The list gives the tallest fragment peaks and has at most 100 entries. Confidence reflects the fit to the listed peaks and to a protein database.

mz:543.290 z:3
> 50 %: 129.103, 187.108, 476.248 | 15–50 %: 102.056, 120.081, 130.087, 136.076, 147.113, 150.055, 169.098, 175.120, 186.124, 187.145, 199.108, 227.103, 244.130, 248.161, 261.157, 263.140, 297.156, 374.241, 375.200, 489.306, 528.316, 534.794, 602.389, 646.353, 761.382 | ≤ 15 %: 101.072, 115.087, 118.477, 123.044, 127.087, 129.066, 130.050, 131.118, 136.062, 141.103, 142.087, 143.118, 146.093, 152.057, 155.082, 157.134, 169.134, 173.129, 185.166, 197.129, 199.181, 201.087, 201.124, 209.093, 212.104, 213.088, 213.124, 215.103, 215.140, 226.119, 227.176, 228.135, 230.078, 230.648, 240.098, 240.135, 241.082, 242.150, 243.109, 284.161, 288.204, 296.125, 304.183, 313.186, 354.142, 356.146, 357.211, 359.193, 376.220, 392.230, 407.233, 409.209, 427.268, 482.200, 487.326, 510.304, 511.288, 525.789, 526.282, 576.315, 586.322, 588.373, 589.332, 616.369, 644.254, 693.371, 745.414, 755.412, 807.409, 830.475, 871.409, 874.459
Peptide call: GAK[Carbamidomethyl]LTPEEEEILNK
Confidence in the match: 0.60
Also possible: [Carbamidomethyl]-GAKLTPEEEEILNK - 0.10
Observed mass: 1626.848 Da
Matched peaks under the best match:
- 101.072: a2
- 102.056: Imm-E
- 129.066: b2
- 129.103: y1-H2O
- 130.087: y1-NH3
- 147.113: y1
- 244.130: y2-NH3
- 261.157: y2
- 297.156: b3-NH3
- 304.183: b6-H2O(2+)
- 313.186: b6(2+)
- 356.146: PEE internal
- 357.211: y3-NH3
- 374.241: y3
- 427.268: b4
- 487.326: y4
- 510.304: b5-H2O
- 511.288: b5-NH3
- 528.316: b5
- 616.369: y5
- 745.414: y6
- 874.459: y7

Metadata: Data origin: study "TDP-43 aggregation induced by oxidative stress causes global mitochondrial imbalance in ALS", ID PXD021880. The material is from Mus musculus. Enzyme used for proteolysis: trypsin. Note that the instrument was Q Exactive HF. Multiply charged fragments may be listed at their singly charged m/z, since the data were charge-deconvoluted.